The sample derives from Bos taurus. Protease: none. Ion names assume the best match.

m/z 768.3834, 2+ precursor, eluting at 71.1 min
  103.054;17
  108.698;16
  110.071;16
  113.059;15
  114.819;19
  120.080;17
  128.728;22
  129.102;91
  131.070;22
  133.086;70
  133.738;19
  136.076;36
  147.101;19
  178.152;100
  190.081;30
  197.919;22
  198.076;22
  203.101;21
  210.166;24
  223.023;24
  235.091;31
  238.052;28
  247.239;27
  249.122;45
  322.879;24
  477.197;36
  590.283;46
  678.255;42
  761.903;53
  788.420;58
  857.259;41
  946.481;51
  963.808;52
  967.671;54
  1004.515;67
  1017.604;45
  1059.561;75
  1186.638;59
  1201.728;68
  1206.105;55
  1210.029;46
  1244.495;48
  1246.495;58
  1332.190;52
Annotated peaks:
1059.56  b9
946.48  b8
590.28  b5
249.12  a2
477.20  b4
190.08  y2
120.08  imm(F)
Proposed peptides:
* EFEALIKDLSAENG - 90%
Formula: C67H106N16O25 | Precursor error: +0.5 ppm | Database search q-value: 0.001 | From protein: Carboxypeptidase D (CPD, E1BLR9) | Protein positions: 900-913 | Precursor neutral mass: 1534.752 Da | Stretches of unproven order: E1-A4, I6-D8, S10-E12, N13-G14